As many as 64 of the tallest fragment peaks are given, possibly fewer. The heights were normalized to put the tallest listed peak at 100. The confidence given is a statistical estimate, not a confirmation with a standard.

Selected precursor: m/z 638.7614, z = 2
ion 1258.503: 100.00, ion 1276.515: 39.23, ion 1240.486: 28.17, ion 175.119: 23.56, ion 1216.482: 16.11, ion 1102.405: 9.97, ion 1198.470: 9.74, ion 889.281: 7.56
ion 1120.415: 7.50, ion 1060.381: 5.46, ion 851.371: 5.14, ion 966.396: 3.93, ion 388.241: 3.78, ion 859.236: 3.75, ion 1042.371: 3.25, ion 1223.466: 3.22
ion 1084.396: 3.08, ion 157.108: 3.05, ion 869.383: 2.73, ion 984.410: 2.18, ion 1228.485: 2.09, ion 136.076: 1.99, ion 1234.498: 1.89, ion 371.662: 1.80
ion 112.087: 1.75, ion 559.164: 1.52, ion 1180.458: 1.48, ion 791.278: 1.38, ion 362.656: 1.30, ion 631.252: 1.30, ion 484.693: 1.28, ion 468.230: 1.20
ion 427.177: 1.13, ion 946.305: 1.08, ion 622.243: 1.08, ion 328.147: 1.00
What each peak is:
175.119 y1
388.241 y3
869.383 y8
984.410 y9
559.164 b4
889.281 b8
946.305 b9
1102.405 b10
157.108 y1-H2O
851.371 y8-H2O
966.396 y9-H2O
1084.396 b10-H2O
1276.515 precursor
112.087 immonium R-NH3
136.076 immonium Y
Sequences that fit:
  YEDESGADGRR, carrying a sodium ion in place of a proton (+21.982 Da) at an undetermined site - good
Taxon: Candidatus Nitrosocaldus

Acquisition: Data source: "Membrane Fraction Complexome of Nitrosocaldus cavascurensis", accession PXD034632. organism=Candidatus Nitrosocaldus cavascurensis. Protein digestion was performed with trypsin. The mass spectrometer was Q Exactive HF. Fragment peaks have been charge-reduced to 1+ wherever their charge could be determined.